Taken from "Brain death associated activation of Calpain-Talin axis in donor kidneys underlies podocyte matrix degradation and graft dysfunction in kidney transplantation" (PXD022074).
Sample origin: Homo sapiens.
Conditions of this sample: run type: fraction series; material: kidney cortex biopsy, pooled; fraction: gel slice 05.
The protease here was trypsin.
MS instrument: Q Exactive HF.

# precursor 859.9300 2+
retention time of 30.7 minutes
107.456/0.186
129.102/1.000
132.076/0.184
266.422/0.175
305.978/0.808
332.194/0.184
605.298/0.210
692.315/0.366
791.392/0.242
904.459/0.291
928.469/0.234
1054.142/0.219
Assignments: y1-H2O (129.10), y8 (692.32), y10 (904.46), y9 (791.39), b8 (928.47), y7 (605.30), y4 (332.19)
Sequence: DEKNQSIIVSGESGAGK (0.90)
Modifications: none | Error: -1.6 ppm | Bond coverage: 5 of 16 | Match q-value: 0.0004 | Protein: Unconventional myosin-Vb (MYO5B, Q9ULV0) | Residues: 153-169 | Organism: Homo sapiens | Neutral mass: 1717.845 Da | Order not fixed by the main ion series: D1-I7, G11-S13, G14-K17